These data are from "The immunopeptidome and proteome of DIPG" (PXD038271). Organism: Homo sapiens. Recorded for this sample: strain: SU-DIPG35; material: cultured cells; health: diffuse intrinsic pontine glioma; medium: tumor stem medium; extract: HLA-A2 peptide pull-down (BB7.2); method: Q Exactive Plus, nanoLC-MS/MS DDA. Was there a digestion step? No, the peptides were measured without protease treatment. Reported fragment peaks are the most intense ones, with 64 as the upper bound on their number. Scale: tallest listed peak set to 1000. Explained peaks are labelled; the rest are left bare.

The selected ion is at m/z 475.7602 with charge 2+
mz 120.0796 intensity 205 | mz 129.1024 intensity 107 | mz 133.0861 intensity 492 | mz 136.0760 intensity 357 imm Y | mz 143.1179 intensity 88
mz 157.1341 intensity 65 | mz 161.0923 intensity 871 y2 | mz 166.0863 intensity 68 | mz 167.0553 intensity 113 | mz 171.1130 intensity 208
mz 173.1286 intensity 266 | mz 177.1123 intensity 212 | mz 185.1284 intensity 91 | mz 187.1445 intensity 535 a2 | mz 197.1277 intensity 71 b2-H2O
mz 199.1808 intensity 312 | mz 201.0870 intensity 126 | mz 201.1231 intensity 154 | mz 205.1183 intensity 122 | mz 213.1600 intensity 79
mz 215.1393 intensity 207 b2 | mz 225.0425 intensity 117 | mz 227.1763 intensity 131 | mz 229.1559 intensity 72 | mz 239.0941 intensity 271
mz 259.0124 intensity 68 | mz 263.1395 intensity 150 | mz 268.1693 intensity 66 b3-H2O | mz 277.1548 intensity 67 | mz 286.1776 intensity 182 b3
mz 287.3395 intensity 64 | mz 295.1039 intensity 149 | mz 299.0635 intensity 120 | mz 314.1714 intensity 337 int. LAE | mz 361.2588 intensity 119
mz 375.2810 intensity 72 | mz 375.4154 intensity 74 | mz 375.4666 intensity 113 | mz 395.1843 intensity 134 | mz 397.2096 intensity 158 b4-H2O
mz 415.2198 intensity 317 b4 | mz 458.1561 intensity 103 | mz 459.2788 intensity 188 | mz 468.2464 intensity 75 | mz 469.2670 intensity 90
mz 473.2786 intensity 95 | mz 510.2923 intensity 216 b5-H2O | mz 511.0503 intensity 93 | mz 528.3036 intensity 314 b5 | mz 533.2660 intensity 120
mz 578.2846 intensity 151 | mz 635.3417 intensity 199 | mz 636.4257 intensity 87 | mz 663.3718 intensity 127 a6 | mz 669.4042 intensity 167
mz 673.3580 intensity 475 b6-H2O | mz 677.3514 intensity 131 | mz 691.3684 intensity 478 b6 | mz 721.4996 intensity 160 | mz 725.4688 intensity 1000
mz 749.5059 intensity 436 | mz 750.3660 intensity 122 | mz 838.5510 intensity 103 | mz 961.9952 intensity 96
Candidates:
* TLAEIYVAA: 0.99
Modifications: none
Molecular formula: C44H71N9O14
Calculated mass: 949.5120 Da
Share of listed intensity explained: 38%
Protein: Sterol regulatory element-binding protein 1 (SREBF1, P36956)
Organism: Homo sapiens
Measured neutral mass: 949.506 Da
Order not fixed by the main ion series: T1-L2